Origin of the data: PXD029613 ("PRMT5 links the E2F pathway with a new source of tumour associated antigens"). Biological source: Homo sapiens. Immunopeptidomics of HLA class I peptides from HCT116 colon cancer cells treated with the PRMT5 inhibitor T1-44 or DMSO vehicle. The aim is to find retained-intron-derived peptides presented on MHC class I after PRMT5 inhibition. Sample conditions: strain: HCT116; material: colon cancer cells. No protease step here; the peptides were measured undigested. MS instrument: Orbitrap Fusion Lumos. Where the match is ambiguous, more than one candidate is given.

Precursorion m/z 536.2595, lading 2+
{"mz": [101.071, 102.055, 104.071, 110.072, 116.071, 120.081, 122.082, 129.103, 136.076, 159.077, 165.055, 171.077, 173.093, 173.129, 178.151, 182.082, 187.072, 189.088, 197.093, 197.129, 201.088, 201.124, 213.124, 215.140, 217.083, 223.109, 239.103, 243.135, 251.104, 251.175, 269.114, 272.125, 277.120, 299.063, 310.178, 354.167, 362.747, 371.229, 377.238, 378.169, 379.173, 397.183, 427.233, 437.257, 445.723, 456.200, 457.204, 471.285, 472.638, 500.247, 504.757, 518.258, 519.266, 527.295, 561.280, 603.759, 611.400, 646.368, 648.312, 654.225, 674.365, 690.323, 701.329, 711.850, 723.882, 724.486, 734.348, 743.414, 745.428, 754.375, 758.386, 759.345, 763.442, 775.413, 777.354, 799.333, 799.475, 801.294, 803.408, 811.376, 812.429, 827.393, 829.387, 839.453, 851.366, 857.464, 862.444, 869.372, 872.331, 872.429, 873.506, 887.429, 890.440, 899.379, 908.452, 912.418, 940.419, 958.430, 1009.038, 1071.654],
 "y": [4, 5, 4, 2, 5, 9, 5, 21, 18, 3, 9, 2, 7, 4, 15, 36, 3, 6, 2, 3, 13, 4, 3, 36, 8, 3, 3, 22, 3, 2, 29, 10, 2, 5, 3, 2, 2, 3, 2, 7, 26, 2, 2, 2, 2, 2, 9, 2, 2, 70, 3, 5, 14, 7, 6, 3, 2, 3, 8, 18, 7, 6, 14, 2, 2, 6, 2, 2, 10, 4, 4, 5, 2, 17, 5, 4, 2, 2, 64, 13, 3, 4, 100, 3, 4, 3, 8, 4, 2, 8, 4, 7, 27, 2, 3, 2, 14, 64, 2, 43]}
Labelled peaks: 182.082 [y1 +Y] | 269.114 [y2 +S] | 701.329 [y5 +RFE] | 829.387 [y6 +Q] | 958.430 [y7 +E] | 243.135 [b2 +LE] | 527.295 [b4 +QR] | 674.365 [b5 +F] | 803.408 [b6 +E] | 890.440 [b7 +S] | 445.723 [b7++] | 251.104 [y2-H2O] | 811.376 [y6-H2O] | 940.419 [y7-H2O] | 354.167 [b3-NH3] | 872.429 [b7-H2O] | 215.140 [a2] | 646.368 [a5] | 775.413 [a6] | 862.444 [a7] | 189.088 [ES-CO internal] | 217.083 [ES internal] | 277.120 [FE internal] | 561.280 [EQRF internal] | 101.071 [imm Q] | 102.055 [imm E] | 120.081 [imm F] | 136.076 [imm Y]
Best match: LEQRFESY
Estimated confidence: 99%
Molecular formula: C48H70N12O16; Monoisotopic mass: 1070.5033 Da; Error: +1.1 ppm; Bonds covered: 7 of 7; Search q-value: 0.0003; Order not shown by the fragments: none